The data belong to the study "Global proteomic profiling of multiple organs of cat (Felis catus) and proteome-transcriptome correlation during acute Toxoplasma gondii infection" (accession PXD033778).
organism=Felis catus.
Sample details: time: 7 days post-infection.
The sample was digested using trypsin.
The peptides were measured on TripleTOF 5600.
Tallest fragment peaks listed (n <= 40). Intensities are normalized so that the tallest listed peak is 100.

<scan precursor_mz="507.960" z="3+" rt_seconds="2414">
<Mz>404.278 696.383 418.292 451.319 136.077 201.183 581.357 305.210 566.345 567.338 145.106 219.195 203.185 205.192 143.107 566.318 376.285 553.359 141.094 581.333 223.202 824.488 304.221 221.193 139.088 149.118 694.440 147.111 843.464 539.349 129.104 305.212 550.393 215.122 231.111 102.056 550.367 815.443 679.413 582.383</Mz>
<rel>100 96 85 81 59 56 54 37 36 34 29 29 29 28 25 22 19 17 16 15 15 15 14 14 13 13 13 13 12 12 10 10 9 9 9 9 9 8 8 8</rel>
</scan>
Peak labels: 451.319 y1 +K[+304.2054], 566.345 y2 +D, 404.278 b1 +[+304.2054]-V, 567.338 b2 +Y, 696.383 b3 +E, 843.464 b4 +F, 376.285 a1, 539.349 a2, 102.056 Imm-E, 136.077 Imm-Y, 305.212 whole tag
Proposed sequence: [+304.2054]-VYEFLDK[+304.2054]
P(correct): 0.99
Calculated monoisotopic mass: 1520.8700 Da | Explained intensity: 43% | Precursor neutral mass: 1520.858 Da | Residues the ladder does not order: none